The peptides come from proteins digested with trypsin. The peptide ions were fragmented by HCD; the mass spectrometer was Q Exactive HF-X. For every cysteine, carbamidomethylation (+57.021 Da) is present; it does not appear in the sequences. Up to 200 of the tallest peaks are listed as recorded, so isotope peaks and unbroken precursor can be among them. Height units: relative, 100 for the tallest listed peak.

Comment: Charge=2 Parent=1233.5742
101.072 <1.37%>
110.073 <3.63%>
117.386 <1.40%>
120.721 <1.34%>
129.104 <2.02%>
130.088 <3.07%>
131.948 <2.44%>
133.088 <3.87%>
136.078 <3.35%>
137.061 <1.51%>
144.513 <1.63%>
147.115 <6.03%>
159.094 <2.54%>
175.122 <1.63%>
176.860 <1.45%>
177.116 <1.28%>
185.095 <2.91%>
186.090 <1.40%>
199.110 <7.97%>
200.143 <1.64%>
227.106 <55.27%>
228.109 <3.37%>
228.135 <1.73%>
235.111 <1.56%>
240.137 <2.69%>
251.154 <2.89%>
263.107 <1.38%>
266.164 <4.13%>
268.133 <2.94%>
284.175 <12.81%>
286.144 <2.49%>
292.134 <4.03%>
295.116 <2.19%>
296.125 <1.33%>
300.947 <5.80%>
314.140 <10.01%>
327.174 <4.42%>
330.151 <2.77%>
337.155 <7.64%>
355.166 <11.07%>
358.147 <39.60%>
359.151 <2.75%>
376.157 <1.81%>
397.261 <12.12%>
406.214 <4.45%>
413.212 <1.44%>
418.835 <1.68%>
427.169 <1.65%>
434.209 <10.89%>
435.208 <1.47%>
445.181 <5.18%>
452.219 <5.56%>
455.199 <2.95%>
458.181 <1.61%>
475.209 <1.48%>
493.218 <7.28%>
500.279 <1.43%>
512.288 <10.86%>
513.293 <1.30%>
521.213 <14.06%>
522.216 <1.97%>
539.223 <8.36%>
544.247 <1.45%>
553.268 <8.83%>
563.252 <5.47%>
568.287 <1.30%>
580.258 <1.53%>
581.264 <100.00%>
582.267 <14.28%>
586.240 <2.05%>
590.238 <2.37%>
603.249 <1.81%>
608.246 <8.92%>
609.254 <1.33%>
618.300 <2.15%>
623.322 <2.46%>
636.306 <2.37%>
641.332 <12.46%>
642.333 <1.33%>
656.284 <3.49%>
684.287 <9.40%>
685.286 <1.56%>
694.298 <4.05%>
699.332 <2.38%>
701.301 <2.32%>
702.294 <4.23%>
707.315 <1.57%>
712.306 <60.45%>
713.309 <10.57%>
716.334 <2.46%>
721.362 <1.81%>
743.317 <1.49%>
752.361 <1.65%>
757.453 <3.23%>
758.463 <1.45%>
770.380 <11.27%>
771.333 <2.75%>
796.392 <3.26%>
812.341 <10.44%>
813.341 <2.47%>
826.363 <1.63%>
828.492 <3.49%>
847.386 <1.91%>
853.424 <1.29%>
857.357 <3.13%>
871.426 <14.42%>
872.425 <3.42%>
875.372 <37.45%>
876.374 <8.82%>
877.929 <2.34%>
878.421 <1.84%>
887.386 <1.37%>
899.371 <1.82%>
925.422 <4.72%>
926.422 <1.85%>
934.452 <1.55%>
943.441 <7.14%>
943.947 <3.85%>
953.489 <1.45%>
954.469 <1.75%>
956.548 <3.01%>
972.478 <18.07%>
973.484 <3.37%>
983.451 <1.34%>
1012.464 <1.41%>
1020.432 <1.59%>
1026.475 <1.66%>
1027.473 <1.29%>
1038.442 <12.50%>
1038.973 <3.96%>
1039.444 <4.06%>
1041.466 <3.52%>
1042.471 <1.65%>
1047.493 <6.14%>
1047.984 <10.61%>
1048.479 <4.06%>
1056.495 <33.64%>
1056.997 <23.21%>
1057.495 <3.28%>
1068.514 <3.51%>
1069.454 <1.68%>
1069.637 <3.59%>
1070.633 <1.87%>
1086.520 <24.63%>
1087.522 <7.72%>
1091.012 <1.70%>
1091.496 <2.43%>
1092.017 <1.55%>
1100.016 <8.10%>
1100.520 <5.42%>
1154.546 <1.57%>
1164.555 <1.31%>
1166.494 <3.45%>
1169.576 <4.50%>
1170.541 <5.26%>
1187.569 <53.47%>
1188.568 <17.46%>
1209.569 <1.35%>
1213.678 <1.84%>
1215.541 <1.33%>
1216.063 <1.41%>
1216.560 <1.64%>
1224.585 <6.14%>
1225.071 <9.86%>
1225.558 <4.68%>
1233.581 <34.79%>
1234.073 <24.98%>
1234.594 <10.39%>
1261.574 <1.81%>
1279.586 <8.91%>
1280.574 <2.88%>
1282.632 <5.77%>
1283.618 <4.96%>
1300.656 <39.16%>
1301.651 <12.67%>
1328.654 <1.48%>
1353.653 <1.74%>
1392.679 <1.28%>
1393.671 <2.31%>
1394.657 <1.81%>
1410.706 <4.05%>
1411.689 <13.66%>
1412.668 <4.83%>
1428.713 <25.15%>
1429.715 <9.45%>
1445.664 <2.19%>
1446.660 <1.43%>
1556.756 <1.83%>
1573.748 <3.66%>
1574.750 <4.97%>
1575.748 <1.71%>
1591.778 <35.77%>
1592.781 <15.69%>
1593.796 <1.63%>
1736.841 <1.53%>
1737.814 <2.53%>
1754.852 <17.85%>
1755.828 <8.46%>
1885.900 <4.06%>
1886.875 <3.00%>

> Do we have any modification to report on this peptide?
Yes. Modification list: cyclisation to pyroglutamate on the N-terminus.

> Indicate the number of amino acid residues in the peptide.
Residues: 21.

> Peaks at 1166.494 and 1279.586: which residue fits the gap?
Measured gap 113.092 versus residue mass 113.084: a match to leucine or isoleucine (L/I).

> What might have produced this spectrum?
[Gln->pyro-Glu]-QGVSPEMYYQLTNTTEEDLHK
Confidence in the match: 99%
Lower-ranked matches: -

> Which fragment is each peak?
mz,ion
147.115,y1
284.175,y2
397.261,y3
512.288,y4
641.332,y5
770.380,y6
871.426,y7
972.478,y8
1086.520,y9
1187.569,y10
1300.656,y11
1428.713,y12
1591.778,y13
796.392,y13++
1754.852,y14
877.929,y14++
1885.900,y15
943.441,y15++
1056.495,y17++
1100.016,y18++
268.133,b3
355.166,b4
452.219,b5
581.264,b6
712.306,b7
875.372,b8
1038.442,b9
1166.494,b10
1279.586,b11
129.104,y1-H2O
130.088,y1-NH3
266.164,y2-H2O
623.322,y5-H2O
752.361,y6-H2O
853.424,y7-H2O
954.469,y8-H2O
1068.514,y9-H2O
1170.541,y10-NH3
1282.632,y11-H2O
1283.618,y11-NH3
1410.706,y12-H2O
1411.689,y12-NH3
1574.750,y13-NH3
1736.841,y14-H2O
1737.814,y14-NH3
1047.493,y17-H2O++
1047.984,y17-NH3++
1091.012,y18-H2O++
1091.496,y18-NH3++
337.155,b4-H2O
434.209,b5-H2O
563.252,b6-H2O
694.298,b7-H2O
857.357,b8-H2O
1020.432,b9-H2O
1261.574,b11-H2O
240.137,a3
553.268,a6
1225.071,p-NH3++
1233.581,p++
185.095,int(SP)
199.110,int(PE-CO)
227.106,int(PE)
251.154,int(LH)
292.134,int(YQ)
295.116,int(MY)
296.125,int(SPE-H2O)
314.140,int(SPE)
358.147,int(PEM)
413.212,int(VSPE)
445.181,int(SPEM)
455.199,int(YYQ)
458.181,int(MYY)
521.213,int(PEMY)
568.287,int(YYQL)
586.240,int(MYYQ)
812.341,int(PEMYYQ)
101.072,immonium Q
110.073,immonium H
136.078,immonium Y
228.109,int(PE) isotope
359.151,int(PEM) isotope
435.208,b5-H2O isotope
513.293,y4 isotope
522.216,int(PEMY) isotope
582.267,b6 isotope
642.333,y5 isotope
713.309,b7 isotope
813.341,int(PEMYYQ) isotope
872.425,y7 isotope
876.374,b8 isotope
943.947,y15++ isotope
973.484,y8 isotope
1039.444,b9 isotope
1048.479,y17-NH3++ isotope
1056.997,y17++ isotope
1057.495,y17++ 2nd isotope
1087.522,y9 isotope
1100.520,y18++ isotope
1188.568,y10 isotope
1234.073,p++ isotope
1301.651,y11 isotope
1429.715,y12 isotope
1575.748,y13-NH3 isotope
1592.781,y13 isotope
1593.796,y13 2nd isotope

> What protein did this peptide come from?
Trigger factor (tig, A0AAW9JRS1, Carnobacterium maltaromaticum), residues 327 to 347.

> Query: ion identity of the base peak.
Ion: b6. m/z: 581.264. Corresponds to the first 6 residues (QGVSPE), charge 1+.

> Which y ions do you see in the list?
y1, y2, y3, y4, y5, y6, y7, y8, y9, y10, y11, y12, y13, y14, y15, y17 and y18.

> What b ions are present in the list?
b3, b4, b5, b6, b7, b8, b9, b10 and b11.